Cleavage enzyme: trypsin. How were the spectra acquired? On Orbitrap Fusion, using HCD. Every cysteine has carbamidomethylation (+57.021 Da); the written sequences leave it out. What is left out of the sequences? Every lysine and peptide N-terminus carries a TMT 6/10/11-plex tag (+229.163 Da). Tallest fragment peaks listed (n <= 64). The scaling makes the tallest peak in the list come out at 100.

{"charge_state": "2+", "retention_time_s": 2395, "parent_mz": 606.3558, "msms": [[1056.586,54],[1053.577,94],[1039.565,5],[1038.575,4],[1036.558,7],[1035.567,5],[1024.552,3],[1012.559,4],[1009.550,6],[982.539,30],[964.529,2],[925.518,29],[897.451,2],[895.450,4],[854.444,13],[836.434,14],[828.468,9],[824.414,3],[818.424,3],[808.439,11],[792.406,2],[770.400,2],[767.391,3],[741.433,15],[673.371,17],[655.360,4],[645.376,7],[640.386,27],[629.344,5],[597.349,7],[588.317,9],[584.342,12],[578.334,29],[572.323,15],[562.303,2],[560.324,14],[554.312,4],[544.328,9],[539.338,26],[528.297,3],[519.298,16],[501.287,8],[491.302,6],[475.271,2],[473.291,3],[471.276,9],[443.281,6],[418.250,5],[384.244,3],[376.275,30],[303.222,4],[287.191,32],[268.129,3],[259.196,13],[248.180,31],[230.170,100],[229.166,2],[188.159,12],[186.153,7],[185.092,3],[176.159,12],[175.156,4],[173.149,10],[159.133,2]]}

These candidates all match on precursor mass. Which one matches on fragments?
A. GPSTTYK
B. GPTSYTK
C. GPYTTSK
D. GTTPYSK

Option A.

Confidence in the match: confident, 99%
Labelled peaks:
230.17	cleaved tag
259.20	a1
287.19	b1
376.28	y1
384.24	b2
443.28	a3
471.28	b3
539.34	y2
544.33	a4
554.31	b4-H2O
572.32	b4
597.35	parent-H2O²⁺
640.39	y3
645.38	a5
655.36	b5-H2O
673.37	b5
741.43	y4
808.44	a6
818.42	b6-H2O
828.47	y5
836.43	b6
925.52	y6